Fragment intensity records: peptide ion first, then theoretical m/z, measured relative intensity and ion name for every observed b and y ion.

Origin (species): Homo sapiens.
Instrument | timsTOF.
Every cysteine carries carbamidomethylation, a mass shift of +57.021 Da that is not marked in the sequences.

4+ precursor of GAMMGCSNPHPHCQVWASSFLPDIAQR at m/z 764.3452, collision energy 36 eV
* 350.1928:100 y_6^2
* 602.3256:91 y_5
* 699.3784:87 y_6
* 925.8707:76 b_16^2
* 260.1064:74 b_3
* 1048.4213:64 b_19^2
* 303.1775:61 y_2
* 1046.5629:60 y_9
* 406.7349:57 y_7^2
* 1121.9556:53 b_20^2
* 391.1468:50 b_4
* 961.3893:49 b_17^2
* 745.3936:47 y_13^2
* 832.8311:47 b_15^2
* 783.2969:45 b_14^2
* 812.4625:45 y_7
* 1004.9053:38 b_18^2
* 1332.6134:36 y_23^2
* 487.2987:35 y_4
* 1565.5864:35 b_14
* 448.1683:29 b_5
* 1277.4972:29 b_12
* 957.9676:26 y_16^2
* 1664.6549:25 b_15
* 1204.6321:25 y_11
* 1133.5950:13 y_10

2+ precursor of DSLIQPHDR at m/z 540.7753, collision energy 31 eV
* 524.2576:100 y_4
* 429.2344:33 b_4
* 652.3162:17 y_5
* 316.1503:16 b_3
* 427.2048:11 y_3
* 654.3457:11 b_6
* 765.4002:9 y_6
* 290.1459:9 y_2
* 791.4046:9 b_7
* 965.5163:6 y_8
* 878.4843:5 y_7
* 906.4316:4 b_8

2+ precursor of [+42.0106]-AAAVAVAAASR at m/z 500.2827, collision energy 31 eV
* 645.3679:100 y_7
* 744.4363:51 y_8
* 574.3307:42 y_6
* 355.1976:27 b_4
* 475.2623:26 y_5
* 404.2252:18 y_4
* 333.1881:16 y_3
* 815.4734:15 y_9
* 525.3031:15 b_6
* 256.1292:10 b_3
* 426.2347:7 b_5
* 667.3774:6 b_8
* 886.5105:5 y_10
* 596.3402:5 b_7

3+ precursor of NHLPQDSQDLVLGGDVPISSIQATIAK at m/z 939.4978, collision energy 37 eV
* 844.9156:100 b_16^2
* 564.8348:66 y_11^2
* 518.2281:38 b_9^2
* 737.8679:37 b_14^2
* 1128.6624:37 y_11
* 624.3044:31 b_11^2
* 709.3572:27 b_13^2
* 795.3813:25 b_15^2
* 1035.4490:24 b_9
* 918.5255:23 y_9
* 680.8464:22 b_12^2
* 949.9839:21 b_18^2
* 993.5000:20 b_19^2
* 1157.5873:20 b_22^2
* 1456.8005:20 y_15
* 785.4460:20 y_16^2
* 365.1932:19 b_3
* 744.4614:19 y_7
* 503.3188:19 y_5
* 614.3690:17 y_12^2
* 893.4420:17 b_17^2
* 631.3774:17 y_6
* 574.7702:17 b_10^2
* 1148.5331:16 b_10
* 1342.7577:16 y_13
* 700.3932:16 y_14^2
* 1226.6501:15 y_24^2
* 1227.7307:15 y_12
* 1037.0160:15 b_20^2
* 432.2816:14 y_4
* 1360.6855:14 b_12
* 920.4221:12 b_8
* 705.3315:11 b_6
* 1243.6298:11 b_24^2
* 1247.6014:11 b_11
* 728.9039:11 y_15^2
* 1399.7792:11 y_14
* 834.9802:11 y_17^2
* 831.4935:10 y_8
* 792.3635:9 b_7
* 331.2340:9 y_3
* 1417.7070:8 b_13
* 1031.6095:7 y_10
* 590.3045:6 b_5
* 1688.8239:5 b_16
* 1056.5809:5 y_21^2

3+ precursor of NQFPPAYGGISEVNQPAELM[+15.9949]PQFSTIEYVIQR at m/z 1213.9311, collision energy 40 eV
* 807.4359:100 y_6
* 416.2616:96 y_3
* 740.8934:75 y_12^2
* 920.5200:75 y_7
* 678.3933:64 y_5
* 655.3198:53 b_6
* 1261.5848:51 b_12
* 1021.5677:36 y_8
* 1480.7794:26 y_12

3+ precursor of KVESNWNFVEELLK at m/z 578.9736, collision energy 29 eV
* 631.3661:100 y_5
* 429.7089:90 b_7^2
* 260.1969:81 y_2
* 496.2766:78 y_8^2
* 730.4345:75 y_6
* 357.2133:69 b_3
* 794.9039:65 b_13^2
* 558.2882:64 b_5
* 991.5459:62 y_8
* 502.3235:60 y_4
* 754.3750:54 y_12^2
* 373.2809:50 y_3
* 503.2431:40 b_8^2
* 744.3675:40 b_6
* 877.5029:39 y_7
* 1005.4789:33 b_8
* 444.2453:29 b_4
* 858.4105:29 b_7

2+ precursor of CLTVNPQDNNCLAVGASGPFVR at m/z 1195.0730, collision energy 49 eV
* 889.4890:100 y_9
* 960.5261:89 y_10
* 1500.6570:86 b_13
* 662.3621:56 y_6
* 588.2810:50 b_5
* 790.4206:43 y_8

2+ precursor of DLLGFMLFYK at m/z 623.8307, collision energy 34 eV
* 905.4590:100 y_7
* 570.3286:56 y_4
* 1018.5430:50 y_8
* 1131.6271:41 y_9
* 546.2922:40 b_5
* 848.4375:38 y_6
* 229.1183:36 b_2
* 310.1761:27 y_2
* 701.3691:26 y_5
* 457.2445:22 y_3

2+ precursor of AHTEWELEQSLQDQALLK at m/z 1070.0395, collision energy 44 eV
* 754.3155:100 b_6
* 1143.6368:96 y_10
* 1211.5327:93 b_10
* 572.3766:89 y_5
* 1272.6794:81 y_11
* 1567.7023:77 b_13
* 867.3995:74 b_7
* 996.4421:74 b_8
* 1385.7634:40 y_12
* 687.4036:37 y_6